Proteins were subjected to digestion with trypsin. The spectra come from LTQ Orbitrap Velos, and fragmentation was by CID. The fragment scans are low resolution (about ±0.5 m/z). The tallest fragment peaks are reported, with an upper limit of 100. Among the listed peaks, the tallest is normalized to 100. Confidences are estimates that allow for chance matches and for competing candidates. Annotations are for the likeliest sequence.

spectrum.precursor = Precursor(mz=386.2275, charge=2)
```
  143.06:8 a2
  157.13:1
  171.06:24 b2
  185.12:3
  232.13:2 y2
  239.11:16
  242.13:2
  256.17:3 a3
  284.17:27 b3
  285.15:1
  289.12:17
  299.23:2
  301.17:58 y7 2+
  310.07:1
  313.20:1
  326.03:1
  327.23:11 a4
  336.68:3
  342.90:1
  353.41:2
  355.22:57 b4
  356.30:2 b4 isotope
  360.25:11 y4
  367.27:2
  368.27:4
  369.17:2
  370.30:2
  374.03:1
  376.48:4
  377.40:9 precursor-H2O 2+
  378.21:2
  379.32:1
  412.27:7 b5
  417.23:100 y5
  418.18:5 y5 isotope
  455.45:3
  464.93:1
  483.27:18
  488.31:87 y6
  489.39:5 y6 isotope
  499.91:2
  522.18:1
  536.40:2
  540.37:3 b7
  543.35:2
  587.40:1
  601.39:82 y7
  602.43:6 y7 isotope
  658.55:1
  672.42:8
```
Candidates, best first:
- LGLAGGAGR (0.95)
Molecular formula: C32H58N12O10
Theoretical neutral mass: 770.4399 Da
Explained intensity: 82%
Cleavages seen: 5 of 8
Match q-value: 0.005
Observed mass: 770.440 Da
Residues whose order the peaks leave open: L1-G2, G6-A7, G8-R9